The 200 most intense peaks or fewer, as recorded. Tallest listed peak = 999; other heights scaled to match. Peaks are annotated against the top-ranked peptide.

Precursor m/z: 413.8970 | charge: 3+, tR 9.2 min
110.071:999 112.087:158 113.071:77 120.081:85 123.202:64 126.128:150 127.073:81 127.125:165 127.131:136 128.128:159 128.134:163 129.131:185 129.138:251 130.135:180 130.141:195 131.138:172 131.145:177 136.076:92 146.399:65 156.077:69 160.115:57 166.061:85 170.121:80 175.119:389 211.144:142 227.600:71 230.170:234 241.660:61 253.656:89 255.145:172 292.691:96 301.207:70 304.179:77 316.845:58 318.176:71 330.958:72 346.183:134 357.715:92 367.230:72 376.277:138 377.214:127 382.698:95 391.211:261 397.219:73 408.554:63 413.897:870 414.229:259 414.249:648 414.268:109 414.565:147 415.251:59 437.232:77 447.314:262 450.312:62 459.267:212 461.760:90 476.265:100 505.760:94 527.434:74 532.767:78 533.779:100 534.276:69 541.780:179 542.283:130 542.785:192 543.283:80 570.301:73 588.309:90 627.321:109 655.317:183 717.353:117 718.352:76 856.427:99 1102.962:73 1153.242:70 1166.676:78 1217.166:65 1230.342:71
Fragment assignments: 175.119 y1, 346.183 y3, 459.267 y4, 588.309 y5, 717.353 y6, 437.232 y7^2, 367.230 b1, 391.211 b4^2, 476.265 b6^2, 570.301 y5-H2O, 856.427 y7-NH3, 253.656 b2-NH3^2, 318.176 b3-NH3^2, 382.698 b4-NH3^2, 413.897 p^3, 110.071 imm. H, 112.087 imm. R-NH3, 230.170 cleaved tag, 126.128 tag reporter, 127.125 tag reporter, 127.131 tag reporter, 128.128 tag reporter, 128.134 tag reporter, 129.131 tag reporter, 129.138 tag reporter, 130.135 tag reporter, 130.141 tag reporter, 131.138 tag reporter, 131.145 tag reporter, 414.229 p^3 M+1, 414.565 p^3 M+2, 718.352 y6 M+1
Best match: [TMT6plex]-HREEIGNR
Estimated confidence: high
Mods: a TMT 6/10/11-plex tag on the N-terminus
Formula: C48[13C]4H87N18[15N]O16
Calculated monoisotopic mass: 1238.6683 Da
Precursor error: +0.7 ppm
Intensity explained: 57%
Bond coverage: 7 of 7
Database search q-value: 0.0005
Protein: G-rich sequence factor 1 (Grsf1, Q8C5Q4)
Organism: Mus musculus
Neutral mass: 1238.669 Da
Residues whose order the peaks leave open: none

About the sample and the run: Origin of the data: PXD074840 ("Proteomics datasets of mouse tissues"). The sample comes from Mus musculus. Sample details: strain: C57BL/6N; sex: male and female mixed in TMT set. Protein cleavage by trypsin. MS instrument: Orbitrap Exploris 240 | fragmentation: HCD.